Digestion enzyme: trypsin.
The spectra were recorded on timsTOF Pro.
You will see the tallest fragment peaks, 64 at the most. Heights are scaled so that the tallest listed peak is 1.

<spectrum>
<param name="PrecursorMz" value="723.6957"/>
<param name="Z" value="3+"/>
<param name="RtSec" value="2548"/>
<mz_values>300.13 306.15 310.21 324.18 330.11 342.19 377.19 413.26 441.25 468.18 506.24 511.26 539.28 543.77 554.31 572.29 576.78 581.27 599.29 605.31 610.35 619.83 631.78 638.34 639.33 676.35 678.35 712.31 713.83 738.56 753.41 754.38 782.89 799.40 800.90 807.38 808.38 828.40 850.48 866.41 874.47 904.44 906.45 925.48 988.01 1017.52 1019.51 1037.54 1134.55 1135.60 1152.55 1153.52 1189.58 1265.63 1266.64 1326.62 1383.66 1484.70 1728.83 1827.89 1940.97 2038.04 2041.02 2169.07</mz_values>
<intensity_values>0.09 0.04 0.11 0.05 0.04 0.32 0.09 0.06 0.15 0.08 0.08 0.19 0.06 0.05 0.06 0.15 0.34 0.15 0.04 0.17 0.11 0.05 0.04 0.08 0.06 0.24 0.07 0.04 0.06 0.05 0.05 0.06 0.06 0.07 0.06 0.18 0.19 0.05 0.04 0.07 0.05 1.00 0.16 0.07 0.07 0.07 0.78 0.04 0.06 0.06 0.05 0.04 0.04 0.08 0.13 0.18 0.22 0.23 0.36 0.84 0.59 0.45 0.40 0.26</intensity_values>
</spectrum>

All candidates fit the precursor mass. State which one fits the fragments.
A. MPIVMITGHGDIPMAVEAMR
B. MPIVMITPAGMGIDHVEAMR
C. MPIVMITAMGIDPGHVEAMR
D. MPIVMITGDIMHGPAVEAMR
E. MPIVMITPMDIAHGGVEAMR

A, that is, MPIVMITGHGDIPMAVEAMR.

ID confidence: very strong
Fragment assignments: y2 (306.15), y3 (377.19), y4 (506.24), y5 (605.31), y6 (676.35), y7 (807.38), y8 (904.44), y9 (1017.52), y11 (1189.58), y12 (1326.62), y13 (1383.66), y14 (1484.70), y15++ (799.40), y16 (1728.83), y17 (1827.89), y18 (1940.97), y19 (2038.04), y19++ (1019.51), b3 (342.19), b4 (441.25), b5 (572.29), b10 (1037.54), b11 (1152.55), b11++ (576.78), b12 (1265.63), b15++ (782.89), b3-H2O (324.18), b11-H2O (1134.55), a4 (413.26), prec (2169.07), PIV internal (310.21), PMAVEA internal (599.29)